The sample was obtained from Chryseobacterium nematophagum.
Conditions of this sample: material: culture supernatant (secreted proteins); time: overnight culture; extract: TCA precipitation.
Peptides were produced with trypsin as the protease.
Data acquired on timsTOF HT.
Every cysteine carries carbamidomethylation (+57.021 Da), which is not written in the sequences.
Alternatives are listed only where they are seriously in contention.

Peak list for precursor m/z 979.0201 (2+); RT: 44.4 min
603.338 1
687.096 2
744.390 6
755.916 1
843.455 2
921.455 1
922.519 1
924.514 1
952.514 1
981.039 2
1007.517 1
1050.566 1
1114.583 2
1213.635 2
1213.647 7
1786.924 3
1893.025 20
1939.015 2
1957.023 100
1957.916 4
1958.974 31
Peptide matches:
  GIGGVM[Oxidation]VAHLYVPNLESGK	low, 60%
Fragment assignments:
| m/z | ion |
|---|---|
| 1957.023 | p |
| 744.390 | y7 |
| 1786.924 | y17 |
| 843.455 | y8 |
| 1114.583 | b11 |
| 1213.635 | b12 |